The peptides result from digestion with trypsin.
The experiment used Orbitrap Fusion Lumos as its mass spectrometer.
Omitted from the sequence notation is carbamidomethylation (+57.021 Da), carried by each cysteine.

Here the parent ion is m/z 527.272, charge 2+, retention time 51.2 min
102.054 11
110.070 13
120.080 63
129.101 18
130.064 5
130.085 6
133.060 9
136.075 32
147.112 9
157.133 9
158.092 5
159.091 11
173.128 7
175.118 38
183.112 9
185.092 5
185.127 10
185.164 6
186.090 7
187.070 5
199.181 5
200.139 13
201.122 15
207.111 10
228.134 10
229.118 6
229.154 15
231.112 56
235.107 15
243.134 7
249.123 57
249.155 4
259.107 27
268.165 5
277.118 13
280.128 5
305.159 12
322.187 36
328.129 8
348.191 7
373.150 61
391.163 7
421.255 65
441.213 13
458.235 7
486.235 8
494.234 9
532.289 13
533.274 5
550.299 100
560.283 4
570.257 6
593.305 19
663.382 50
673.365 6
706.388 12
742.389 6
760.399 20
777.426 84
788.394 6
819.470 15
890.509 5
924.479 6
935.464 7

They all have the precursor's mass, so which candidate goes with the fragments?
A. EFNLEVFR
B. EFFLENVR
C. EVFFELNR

Selected: A, EFNLEVFR.

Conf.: confident
Peak annotations: y1 = 175.118 | y2 = 322.187 | y3 = 421.255 | y4 = 550.299 | y5 = 663.382 | y6 = 777.426 | b2 = 277.118 | b3 = 391.163 | y1-NH3 = 158.092 | y2-NH3 = 305.159 | y4-H2O = 532.289 | y4-NH3 = 533.274 | y6-NH3 = 760.399 | b2-H2O = 259.107 | b3-H2O = 373.150 | b4-H2O = 486.235 | a1 = 102.054 | a2 = 249.123 | int NL-CO = 200.139 | int EV-CO = 201.122 | int NL = 228.134 | int EV = 229.118 | int LE = 243.134 | F immonium = 120.080